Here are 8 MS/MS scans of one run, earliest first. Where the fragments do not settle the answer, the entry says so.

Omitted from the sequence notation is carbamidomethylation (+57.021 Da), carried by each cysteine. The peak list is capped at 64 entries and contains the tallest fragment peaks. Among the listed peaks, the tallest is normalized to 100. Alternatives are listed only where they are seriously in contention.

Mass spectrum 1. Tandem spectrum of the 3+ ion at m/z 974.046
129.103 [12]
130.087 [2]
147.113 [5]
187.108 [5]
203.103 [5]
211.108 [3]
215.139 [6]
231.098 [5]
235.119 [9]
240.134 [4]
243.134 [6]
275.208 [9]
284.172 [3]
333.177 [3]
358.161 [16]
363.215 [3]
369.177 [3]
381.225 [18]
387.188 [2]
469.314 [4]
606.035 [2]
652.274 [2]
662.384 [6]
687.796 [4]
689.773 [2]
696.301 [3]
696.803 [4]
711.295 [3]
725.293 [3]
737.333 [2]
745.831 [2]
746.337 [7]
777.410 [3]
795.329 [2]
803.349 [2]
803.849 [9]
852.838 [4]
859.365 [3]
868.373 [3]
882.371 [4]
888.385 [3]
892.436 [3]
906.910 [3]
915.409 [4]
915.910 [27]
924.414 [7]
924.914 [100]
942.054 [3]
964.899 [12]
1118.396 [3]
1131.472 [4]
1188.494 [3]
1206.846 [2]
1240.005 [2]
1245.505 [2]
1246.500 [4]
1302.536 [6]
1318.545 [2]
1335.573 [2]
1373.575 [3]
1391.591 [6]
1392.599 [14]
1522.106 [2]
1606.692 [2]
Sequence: TENAGDQHGGGGGGGS(ph)GAAGGGGGENYDDPHK
Probability correct: 85%
Monoisotopic mass: 2919.1078 Da | Intensity explained: 19% | Cleavages seen: 10 of 31 | Species: Mus musculus
Assigned peaks:
y1-18	129.103
y1-17	130.087
y1	147.113
a2	203.103
b2	231.098
y2	284.172
y3-18	363.215
y3	381.225
b17-98(2+)	689.773
b18-98(2+)	725.293
y7	888.385
y10	1131.472
y11	1188.494
y12	1245.505
y13	1302.536
y14	1373.575

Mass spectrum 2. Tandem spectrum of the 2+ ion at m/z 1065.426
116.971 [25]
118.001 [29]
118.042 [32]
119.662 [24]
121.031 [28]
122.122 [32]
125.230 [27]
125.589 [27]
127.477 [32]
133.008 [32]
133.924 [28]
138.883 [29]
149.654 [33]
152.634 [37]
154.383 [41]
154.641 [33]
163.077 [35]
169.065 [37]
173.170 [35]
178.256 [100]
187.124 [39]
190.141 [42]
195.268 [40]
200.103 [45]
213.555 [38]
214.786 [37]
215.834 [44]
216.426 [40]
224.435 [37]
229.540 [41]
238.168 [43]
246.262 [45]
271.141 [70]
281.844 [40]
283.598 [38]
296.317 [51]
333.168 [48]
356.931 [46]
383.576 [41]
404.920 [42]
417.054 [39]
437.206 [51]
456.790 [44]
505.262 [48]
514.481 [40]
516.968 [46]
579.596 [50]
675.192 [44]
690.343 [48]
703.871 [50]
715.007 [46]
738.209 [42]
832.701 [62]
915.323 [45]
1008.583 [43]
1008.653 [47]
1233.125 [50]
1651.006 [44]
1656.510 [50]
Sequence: AQAVS(ph)EEEEEEEGQSSSPK
Probability correct: 60%
Assigned peaks:
b2	200.103
b3	271.141
y5	505.262
y7	690.343

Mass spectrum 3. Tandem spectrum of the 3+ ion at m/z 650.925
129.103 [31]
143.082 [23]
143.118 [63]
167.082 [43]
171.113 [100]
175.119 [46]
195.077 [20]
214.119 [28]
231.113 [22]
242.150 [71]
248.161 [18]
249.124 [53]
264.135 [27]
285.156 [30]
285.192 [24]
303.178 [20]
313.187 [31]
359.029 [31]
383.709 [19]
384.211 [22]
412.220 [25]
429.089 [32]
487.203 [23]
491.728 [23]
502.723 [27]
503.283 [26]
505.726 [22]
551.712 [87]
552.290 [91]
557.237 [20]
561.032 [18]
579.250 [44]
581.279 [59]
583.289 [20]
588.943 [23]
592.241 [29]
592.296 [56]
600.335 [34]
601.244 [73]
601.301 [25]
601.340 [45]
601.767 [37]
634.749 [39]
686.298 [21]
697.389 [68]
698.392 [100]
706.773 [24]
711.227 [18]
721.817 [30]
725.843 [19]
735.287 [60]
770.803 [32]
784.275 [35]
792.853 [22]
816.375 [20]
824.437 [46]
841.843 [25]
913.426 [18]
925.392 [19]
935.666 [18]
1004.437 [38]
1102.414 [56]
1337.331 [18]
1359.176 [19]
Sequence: VAAAAGSGPS(ph)PPCS(ph)PGHDR
Probability correct: 98%
Monoisotopic mass: 1949.7492 Da | Intensity explained: 38% | Cleavages seen: 7 of 18 | Species: Mus musculus
Assigned peaks:
a2	143.118
b2	171.113
y1	175.119
int. AAA	214.119
b3	242.150
int. AAAA	285.156
a4	285.192
b4	313.187
y9-98(2+)	502.723
y9(2+)	551.712
y5	581.279
y11-98(2+)	634.749
y13-98(2+)	706.773
y14-98(2+)	735.287
y15-98(2+)	770.803
y14(2+)	784.275
y17-98(2+)	841.843
y9-98	1004.437
y9	1102.414

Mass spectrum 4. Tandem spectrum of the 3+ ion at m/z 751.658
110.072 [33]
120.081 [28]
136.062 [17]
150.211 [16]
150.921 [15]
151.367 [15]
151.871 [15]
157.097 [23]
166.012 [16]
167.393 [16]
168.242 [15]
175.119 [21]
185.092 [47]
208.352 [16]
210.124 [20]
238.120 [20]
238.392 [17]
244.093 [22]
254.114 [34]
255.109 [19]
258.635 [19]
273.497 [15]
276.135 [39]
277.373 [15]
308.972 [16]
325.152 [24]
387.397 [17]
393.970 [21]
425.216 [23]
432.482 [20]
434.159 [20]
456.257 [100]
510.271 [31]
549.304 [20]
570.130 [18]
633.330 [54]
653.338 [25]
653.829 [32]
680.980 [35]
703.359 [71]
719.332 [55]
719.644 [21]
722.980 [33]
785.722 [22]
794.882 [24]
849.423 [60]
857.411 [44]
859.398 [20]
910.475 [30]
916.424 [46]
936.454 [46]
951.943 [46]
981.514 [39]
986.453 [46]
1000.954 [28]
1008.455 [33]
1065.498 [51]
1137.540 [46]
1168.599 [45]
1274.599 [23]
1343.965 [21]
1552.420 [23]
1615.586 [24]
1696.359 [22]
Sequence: SPSANENS(ph)LHAESPGFSQASR
Probability correct: 45%
Close rivals: SPS(ph)ANENSLHAESPGFSQASR - 35%; S(ph)PSANENSLHAESPGFSQASR - 5%
The fragments leave the site open.
Species: Mus musculus
Assigned peaks (best match):
imm H	110.072
imm F	120.081
a2	157.097
y1	175.119
b2	185.092
b3-18	254.114
b4-18	325.152
y8(2+)	425.216
y8	849.423
y9	936.454
y10	1065.498

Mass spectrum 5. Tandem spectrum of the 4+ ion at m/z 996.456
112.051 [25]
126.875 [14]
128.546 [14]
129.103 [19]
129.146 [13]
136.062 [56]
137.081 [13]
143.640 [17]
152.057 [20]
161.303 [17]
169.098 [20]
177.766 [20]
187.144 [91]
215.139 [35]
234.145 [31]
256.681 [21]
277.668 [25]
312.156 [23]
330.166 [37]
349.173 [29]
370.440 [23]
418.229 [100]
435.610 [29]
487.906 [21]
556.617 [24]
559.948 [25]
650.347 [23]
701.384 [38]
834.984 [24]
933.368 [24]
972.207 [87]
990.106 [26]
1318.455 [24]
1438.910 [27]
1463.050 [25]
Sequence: TIDLGAAAHYTGDKAS(ph)PDQNASTHT(ph)PQSSAKPSVPSSK
Probability correct: 15%
Close rivals: TIDLGAAAHYTGDKAS(ph)PDQNAS(ph)THTPQSSAKPSVPSSK - 10%; TIDLGAAAHYTGDKAS(ph)PDQNAST(ph)HTPQSSAKPSVPSSK - 5%; TIDLGAAAHYT(ph)GDKAS(ph)PDQNASTHTPQSSAKPSVPSSK - 5%
The fragments leave the site open.
Assigned peaks (best match):
y1-18	129.103
a2	187.144
b2	215.139
y2	234.145
b3-18	312.156
b3	330.166
y4	418.229
y13(2+)	650.347
y7	701.384

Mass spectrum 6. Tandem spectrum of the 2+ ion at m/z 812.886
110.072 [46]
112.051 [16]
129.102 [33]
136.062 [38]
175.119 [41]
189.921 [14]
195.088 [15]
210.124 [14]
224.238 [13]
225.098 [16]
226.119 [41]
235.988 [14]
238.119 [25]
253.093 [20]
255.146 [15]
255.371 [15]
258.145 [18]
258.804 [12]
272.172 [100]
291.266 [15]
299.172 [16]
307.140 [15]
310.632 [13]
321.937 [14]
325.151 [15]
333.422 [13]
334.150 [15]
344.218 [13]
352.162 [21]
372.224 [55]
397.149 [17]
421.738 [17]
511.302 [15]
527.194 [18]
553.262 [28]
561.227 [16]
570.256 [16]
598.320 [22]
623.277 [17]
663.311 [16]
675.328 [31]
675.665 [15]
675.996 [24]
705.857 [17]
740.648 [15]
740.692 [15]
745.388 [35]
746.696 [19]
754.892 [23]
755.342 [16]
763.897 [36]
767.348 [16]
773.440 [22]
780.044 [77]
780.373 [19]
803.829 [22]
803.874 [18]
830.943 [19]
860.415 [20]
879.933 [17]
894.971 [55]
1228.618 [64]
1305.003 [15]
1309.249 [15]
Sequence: KTS(ph)PASLDFPEPQK
Probability correct: 65%
Close rivals: KT(ph)SPASLDFPEPQK - 20%
The fragments leave the site open.
Species: Mus musculus
Assigned peaks (best match):
y1-18	129.102
y2-17	258.145
b3-98	299.172
y3	372.224
b3	397.149
y5	598.320
y6	745.388
precursor-98(2+)	763.897
precursor-18(2+)	803.874
y7	860.415
y11	1228.618

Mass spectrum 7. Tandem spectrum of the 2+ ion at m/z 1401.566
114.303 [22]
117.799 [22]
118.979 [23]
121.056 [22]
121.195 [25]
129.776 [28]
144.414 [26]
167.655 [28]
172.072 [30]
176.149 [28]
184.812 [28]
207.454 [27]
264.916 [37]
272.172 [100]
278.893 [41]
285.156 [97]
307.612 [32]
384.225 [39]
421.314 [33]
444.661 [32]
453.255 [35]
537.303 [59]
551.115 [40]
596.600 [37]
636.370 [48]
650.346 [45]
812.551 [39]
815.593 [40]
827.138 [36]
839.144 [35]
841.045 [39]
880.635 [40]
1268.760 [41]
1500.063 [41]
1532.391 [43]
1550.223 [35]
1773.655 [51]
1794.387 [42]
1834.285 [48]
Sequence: GNLVGLVDYPDDEEEDEEEESS(ph)PR
Probability correct: 55%
Assigned peaks:
b2	172.072
y2	272.172
b3	285.156
b4	384.225
b6-17	537.303
b7-17	636.370
y15-98	1773.655

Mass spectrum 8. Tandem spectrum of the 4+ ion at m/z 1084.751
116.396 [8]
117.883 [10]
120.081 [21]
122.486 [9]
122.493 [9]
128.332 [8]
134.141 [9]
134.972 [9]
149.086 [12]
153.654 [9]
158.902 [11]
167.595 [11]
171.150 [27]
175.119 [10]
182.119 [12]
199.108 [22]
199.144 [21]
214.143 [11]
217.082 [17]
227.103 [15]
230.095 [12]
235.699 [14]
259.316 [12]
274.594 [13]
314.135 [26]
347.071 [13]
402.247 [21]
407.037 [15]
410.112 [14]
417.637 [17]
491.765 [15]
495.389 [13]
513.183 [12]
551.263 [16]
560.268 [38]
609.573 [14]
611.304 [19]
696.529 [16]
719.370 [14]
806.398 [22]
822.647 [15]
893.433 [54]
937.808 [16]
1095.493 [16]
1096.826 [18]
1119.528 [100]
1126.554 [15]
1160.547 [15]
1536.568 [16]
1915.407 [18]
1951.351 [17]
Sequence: VVEPSETLTIVSETPTEVHPEPS(ph)PSTMDFPESSTTDVQR
Probability correct: 30%
Close rivals: VVEPSETLTIVSETPTEVHPEPSPS(ph)TMDFPESSTTDVQR - 5%
The fragments leave the site open.
Assigned peaks (best match):
imm F	120.081
a2	171.150
y1	175.119
int. TP	199.108
b2	199.144
int. SE	217.082
int. EP	227.103
int. EPS	314.135
y3	402.247
y10-18(2+)	551.263
y10(2+)	560.268
y6	719.370
y7	806.398
y8	893.433
y20-98(2+)	1095.493
y10	1119.528

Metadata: organism=Mus musculus. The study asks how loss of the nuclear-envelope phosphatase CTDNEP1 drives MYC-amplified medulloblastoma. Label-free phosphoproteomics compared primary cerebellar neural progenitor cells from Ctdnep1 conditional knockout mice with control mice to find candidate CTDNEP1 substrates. Experimental condition: material: cerebellar neural progenitor cells (primary culture); extract: phosphopeptides. Enzyme: trypsin. The instrument used was LTQ Orbitrap Elite.